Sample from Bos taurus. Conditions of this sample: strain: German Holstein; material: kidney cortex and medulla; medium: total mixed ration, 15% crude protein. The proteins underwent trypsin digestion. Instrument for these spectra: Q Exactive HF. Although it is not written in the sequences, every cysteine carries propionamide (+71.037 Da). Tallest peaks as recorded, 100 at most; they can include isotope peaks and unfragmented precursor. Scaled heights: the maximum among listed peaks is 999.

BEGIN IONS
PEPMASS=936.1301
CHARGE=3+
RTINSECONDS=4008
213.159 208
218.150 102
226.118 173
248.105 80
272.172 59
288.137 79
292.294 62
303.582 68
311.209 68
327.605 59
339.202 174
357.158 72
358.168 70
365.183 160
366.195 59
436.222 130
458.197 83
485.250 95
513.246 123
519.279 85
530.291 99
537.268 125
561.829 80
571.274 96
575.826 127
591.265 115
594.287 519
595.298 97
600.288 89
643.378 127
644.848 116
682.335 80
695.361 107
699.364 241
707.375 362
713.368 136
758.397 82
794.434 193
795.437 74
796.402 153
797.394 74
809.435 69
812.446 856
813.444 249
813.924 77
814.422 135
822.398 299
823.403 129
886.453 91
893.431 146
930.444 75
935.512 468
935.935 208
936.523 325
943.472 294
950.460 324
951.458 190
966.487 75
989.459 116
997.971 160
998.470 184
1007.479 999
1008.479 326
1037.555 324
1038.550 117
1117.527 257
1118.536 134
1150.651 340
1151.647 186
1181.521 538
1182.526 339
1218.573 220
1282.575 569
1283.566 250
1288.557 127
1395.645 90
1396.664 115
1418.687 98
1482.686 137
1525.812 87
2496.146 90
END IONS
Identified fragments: 1007.479 is y11, 812.446 is b7, 1282.575 is y13, 1181.521 is y12, 594.287 is y6, 707.375 is y7, 1150.651 is b11, 1182.526 is y12 13C, 1008.479 is y11 13C, 1037.555 is b10, 950.460 is y10, 822.398 is y8, 1117.527 is y12-CH4SO, 813.444 is b7 13C, 699.364 is b6, 1218.573 is y13-CH4SO, 213.159 is b2, 794.434 is b7-H2O, 951.458 is y10 13C, 1151.647 is b11 13C, 998.470 is y20 2+ 13C, 339.202 is int LPGA, 226.118 is int PGA, 365.183 is y3, 997.971 is y20 2+, 893.431 is y9, 1482.686 is y15, 1118.536 is y12-CH4SO 13C, 436.222 is y4, 823.403 is y8 13C, 643.378 is y7-CH4SO, 575.826 is b11 2+, 537.268 is y5, 513.246 is int PGAIC, 1038.550 is b10 13C, 989.459 is y11-H2O, 591.265 is y12 2+, 218.150 is y2, 530.291 is y6-CH4SO, 1418.687 is y15-CH4SO, 571.274 is b5, 886.453 is y10-CH4SO, 1395.645 is y14, 519.279 is b10 2+, 758.397 is y8-CH4SO, 682.335 is b6-NH3, 288.137 is int IC, 930.444 is parent-NH3 3+, 795.437 is b7-H2O 13C, 358.168 is int DNK
Ranking:
#1 VLEDNKLPGAICSLTCGGADIGTAM(+15.99)AK | firm
Modifications: oxidation on M25; Elemental formula: C117H200N32O41S3; Precursor mass error: -0.9 ppm; Explained intensity: 74%; Cleavages seen: 20 of 26; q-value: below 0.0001; Protein: Alpha-aminoadipic semialdehyde dehydrogenase (ALDH7A1, Q2KJC9); Protein positions: 237-263; Neutral mass: 2805.368 Da